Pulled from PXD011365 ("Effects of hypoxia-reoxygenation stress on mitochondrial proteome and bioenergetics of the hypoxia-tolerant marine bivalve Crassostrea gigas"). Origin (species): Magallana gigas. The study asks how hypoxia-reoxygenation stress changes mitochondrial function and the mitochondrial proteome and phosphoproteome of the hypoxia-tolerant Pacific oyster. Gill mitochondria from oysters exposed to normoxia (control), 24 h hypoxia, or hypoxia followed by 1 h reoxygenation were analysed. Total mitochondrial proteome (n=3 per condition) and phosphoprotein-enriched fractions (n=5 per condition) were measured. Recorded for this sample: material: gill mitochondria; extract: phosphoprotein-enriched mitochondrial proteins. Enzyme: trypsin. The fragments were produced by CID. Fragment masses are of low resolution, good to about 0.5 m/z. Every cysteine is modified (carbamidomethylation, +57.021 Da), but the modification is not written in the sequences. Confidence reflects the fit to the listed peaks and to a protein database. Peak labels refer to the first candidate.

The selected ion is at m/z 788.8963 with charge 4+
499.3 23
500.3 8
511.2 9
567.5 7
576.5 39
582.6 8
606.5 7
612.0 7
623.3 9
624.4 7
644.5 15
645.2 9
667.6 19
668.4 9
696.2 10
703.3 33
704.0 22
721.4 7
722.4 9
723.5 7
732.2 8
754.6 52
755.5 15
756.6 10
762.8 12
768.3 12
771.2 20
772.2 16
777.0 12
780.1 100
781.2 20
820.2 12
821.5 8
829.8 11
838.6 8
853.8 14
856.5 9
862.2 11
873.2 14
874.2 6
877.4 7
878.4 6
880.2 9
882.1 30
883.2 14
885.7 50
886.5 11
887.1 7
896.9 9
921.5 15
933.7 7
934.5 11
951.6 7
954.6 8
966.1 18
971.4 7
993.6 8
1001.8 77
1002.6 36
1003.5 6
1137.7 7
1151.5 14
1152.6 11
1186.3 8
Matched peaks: {"y4": 499.3, "y11": 1151.5, "y11++": 576.5, "y12++ +A": 612.0, "b13++": 754.6, "b15++ +PA": 838.6, "b16++ +S": 882.1, "b18++ +PA": 966.1, "b19++ +A": 1001.8, "b26+++": 885.7, "b4-H2O": 511.2, "b6-NH3 or y14++": 696.2, "y4 iso1": 500.3, "y11 iso1": 1152.6}
Peptide: REDQLAHLNMDLAPASPAAPGSENPAPVQR
Certainty: 0.90
Modifications: none
Intensity explained: 35%
Bond coverage: 6 of 29
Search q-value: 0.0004
Observed mass: 3151.556 Da
Residues the ladder does not order: R1-A13, P14-A15, P17-A18, P20-A26, P27-R30